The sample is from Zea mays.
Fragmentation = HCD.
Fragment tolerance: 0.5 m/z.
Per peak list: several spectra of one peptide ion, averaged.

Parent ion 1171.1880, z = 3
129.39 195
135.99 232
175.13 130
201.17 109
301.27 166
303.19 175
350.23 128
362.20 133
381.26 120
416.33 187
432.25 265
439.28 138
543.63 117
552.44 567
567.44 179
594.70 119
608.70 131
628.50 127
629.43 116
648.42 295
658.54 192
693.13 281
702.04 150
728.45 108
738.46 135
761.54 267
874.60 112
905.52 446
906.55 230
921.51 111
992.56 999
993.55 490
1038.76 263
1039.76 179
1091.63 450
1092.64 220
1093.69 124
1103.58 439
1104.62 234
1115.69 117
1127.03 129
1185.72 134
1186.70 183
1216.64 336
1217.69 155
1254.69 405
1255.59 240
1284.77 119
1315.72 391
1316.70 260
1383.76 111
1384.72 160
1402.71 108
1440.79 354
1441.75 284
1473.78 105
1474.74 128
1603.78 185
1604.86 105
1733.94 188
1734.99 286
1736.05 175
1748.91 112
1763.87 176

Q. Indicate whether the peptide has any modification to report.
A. Yes. Modification(s): carbamidomethylation on C17.

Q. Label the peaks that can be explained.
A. 175.13 = y(1), 303.19 = y(2), 432.25 = y(3), 648.42 = y(5), 761.54 = y(6), 381.26 = y(6)++, 905.52 = y(8), 992.56 = y(9), 1091.63 = y(10), 1254.69 = y(11), 1383.76 = y(12), 1440.79 = y(13), 1603.78 = y(14), 1763.87 = y(15), 439.28 = b(4), 567.44 = b(5), 738.46 = b(7), 1103.58 = b(10), 552.44 = b(10)++, 1216.64 = b(11), 1315.72 = b(12), 658.54 = b(12)++, 1402.71 = b(13), 702.04 = b(13)++, 1473.78 = b(14), 1748.91 = b(16), 1384.72 = b(13)-H2O, 906.55 = y(8) 13C, 993.55 = y(9) 13C, 1092.64 = y(10) 13C, 1104.62 = b(10) 13C, 1217.69 = b(11) 13C, 1255.59 = y(11) 13C, 1316.70 = b(12) 13C, 1441.75 = y(13) 13C, 1604.86 = y(14) 13C

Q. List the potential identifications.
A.
* PGHFQGNSYDIVSAFQC(cam)YGEYVSGSITDEQR (99%)

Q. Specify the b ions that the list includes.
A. b4, b5, b7, b10, b11, b12, b13, b14 and b16.

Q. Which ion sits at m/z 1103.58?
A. m/z 1103.58 is assigned as b(10), that is, the first 10 residues (PGHFQGNSYD), charge 1+.

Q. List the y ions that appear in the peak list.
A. y1, y2, y3, y5, y6, y8, y9, y10, y11, y12, y13, y14 and y15.

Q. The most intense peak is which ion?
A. Identity of m/z 992.56: y(9) - the last 9 residues (SGSITDEQR), charge 1+.